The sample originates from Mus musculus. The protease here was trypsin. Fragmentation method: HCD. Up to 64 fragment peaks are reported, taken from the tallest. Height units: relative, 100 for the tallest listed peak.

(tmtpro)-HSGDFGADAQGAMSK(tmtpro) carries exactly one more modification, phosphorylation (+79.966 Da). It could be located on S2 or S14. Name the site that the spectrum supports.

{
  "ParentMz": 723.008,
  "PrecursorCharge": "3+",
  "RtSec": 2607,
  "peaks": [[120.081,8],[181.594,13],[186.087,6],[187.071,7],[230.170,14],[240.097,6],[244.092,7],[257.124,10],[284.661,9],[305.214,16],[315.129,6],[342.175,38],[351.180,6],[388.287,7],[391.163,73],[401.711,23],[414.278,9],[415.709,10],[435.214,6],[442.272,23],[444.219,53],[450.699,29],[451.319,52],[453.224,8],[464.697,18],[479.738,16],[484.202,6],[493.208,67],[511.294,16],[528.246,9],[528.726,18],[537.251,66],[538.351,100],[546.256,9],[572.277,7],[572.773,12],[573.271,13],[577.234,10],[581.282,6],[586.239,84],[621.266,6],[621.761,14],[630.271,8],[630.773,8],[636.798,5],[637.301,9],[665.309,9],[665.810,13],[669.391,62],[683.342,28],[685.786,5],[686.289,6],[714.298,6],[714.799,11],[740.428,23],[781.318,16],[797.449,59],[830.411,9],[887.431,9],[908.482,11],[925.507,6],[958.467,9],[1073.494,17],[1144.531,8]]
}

A fit to b4(2+) at 391.163, y2 at 538.351 and b8(2+) at 586.239 is obtained with S2 and not with S14. It is on S2, making the peptide (tmtpro)-HS(ph)GDFGADAQGAMSK(tmtpro).

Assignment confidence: firm, 99%
Assignments:
  120.08 imm. F
  186.09 QG internal
  187.07 AD internal
  244.09 GAD internal
  257.12 AQG internal
  284.66 b3-98(2+)
  305.21 cleaved tag
  315.13 DAQ internal
  342.18 b4-98(2+)
  391.16 b4(2+)
  414.28 a1
  415.71 b5-98(2+)
  442.27 b1
  444.22 b6-98(2+)
  451.32 y1
  464.70 b5(2+)
  479.74 b7-98(2+)
  484.20 b6-18(2+)
  493.21 b6(2+)
  511.29 b2-98
  528.73 b7(2+)
  537.25 b8-98(2+)
  538.35 y2
  572.77 b9-98(2+)
  573.27 b9-98(2+) iso1
  577.23 b8-18(2+)
  586.24 b8(2+)
  621.76 b9(2+)
  636.80 b10-98(2+)
  665.31 b11-98(2+)
  665.81 b11-98(2+) iso1
  669.39 y3
  683.34 b4-98
  685.79 b10(2+)
  686.29 b10(2+) iso1
  714.30 b11(2+)
  740.43 y4
  781.32 b4
  797.45 y5
  830.41 b5-98
  887.43 b6-98
  908.48 y6-17
  925.51 y6
  958.47 b7-98
  1073.49 b8-98
  1144.53 b9-98